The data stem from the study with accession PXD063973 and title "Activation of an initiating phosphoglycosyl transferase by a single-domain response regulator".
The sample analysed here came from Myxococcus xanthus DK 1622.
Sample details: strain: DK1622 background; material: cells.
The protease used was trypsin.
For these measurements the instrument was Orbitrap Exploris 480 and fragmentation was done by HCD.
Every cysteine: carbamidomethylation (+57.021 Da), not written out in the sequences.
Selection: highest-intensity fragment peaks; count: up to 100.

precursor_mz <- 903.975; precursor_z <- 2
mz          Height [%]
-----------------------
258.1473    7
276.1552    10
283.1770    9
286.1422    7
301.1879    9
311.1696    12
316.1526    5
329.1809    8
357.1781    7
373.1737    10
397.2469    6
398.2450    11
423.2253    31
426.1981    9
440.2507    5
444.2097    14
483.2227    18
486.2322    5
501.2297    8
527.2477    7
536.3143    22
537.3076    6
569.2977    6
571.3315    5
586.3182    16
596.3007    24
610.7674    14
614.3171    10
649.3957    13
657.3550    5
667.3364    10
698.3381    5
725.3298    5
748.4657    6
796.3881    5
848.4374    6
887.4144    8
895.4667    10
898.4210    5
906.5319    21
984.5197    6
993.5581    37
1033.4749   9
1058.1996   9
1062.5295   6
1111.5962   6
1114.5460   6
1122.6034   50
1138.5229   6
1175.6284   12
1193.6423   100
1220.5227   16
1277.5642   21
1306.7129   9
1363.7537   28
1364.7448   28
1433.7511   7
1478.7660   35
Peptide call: AGSLDGLAESGTVLLFEK 99%
Elemental formula: C80H131N19O28 | Explained intensity: 71% | Bonds covered: 12 of 17 | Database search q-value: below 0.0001 | Protein match: ABC3 transporter permease C-terminal domain-containing protein (MXAN_2428, Q1D9M5) | Residues: 136-153 | Protein's organism: Myxococcus xanthus
Fragment ions: {"1193.6423": "y11+", "1122.6034": "y10+", "993.5581": "y9+", "1478.7660": "y14+", "423.2253": "y3+", "1363.7537": "y13+", "596.3007": "b7-H2O+", "536.3143": "y4+", "906.5319": "y8+", "483.2227": "b6-H2O+", "586.3182": "a7+", "444.2097": "b5+", "649.3957": "y5+", "311.1696": "b4-H2O+", "1175.6284": "y11-H2O+", "373.1737": "int(GSLD)", "667.3364": "b8-H2O+", "895.4667": "precursor-NH3++", "614.3171": "b7+", "276.1552": "y2+", "301.1879": "a4+", "426.1981": "b5-H2O+", "1306.7129": "y12+", "329.1809": "b4+", "501.2297": "b6+", "286.1422": "int(LDG)", "357.1781": "int(DGLA)", "258.1473": "y2-H2O+", "748.4657": "y6+", "316.1526": "int(SLD)", "796.3881": "b9-H2O+"}